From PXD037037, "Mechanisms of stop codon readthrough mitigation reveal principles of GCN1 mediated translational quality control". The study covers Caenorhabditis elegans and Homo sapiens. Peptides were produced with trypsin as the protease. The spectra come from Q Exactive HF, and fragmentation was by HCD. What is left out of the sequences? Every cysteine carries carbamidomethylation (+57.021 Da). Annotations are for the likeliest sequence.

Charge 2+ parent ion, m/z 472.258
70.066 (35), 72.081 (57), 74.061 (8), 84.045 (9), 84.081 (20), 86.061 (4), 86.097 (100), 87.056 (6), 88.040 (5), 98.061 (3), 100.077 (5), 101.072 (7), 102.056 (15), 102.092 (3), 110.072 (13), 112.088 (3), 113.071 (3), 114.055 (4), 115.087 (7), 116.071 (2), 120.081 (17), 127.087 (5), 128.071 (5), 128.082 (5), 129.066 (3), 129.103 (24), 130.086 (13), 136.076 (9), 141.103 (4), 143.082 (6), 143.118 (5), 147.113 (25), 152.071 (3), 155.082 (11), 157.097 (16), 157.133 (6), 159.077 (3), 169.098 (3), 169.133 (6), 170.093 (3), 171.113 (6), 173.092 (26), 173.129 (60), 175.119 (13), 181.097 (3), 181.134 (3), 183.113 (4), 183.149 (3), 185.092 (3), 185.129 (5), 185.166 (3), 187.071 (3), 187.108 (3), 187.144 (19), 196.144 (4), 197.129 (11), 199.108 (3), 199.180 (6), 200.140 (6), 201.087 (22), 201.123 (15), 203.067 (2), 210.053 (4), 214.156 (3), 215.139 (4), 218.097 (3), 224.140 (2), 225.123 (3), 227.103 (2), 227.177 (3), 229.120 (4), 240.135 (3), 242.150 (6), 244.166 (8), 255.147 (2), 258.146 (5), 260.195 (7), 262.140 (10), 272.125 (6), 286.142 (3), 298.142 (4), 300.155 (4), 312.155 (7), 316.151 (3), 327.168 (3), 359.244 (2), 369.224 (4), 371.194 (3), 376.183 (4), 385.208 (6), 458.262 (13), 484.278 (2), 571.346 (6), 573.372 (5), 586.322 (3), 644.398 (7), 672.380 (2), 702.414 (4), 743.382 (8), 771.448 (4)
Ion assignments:
147.11,y1
262.14,y2
458.26,y4
571.35,y5
201.12,b2
258.15,b3
129.10,y1-H2O
130.09,y1-NH3
183.11,b2-H2O
240.14,b3-H2O
173.13,a2
143.12,int. LG-CO
169.13,int. PV-CO
171.11,int. LG
197.13,int. PV
229.12,int. DL
286.14,int. LGD
312.16,int. PVD
70.07,immonium P
72.08,immonium V
84.08,immonium K-NH3
86.10,immonium L/I
88.04,immonium D
Putative IDs:
- SLGDLPVDK: 0.99
Modifications: none; Explained intensity: 50%; From protein: Neuroblastoma-amplified sequence (smgl-1, P90841); Residues: 854-862; Observed mass: 942.501 Da; Stretches of unproven order: S1-L2, P6-V7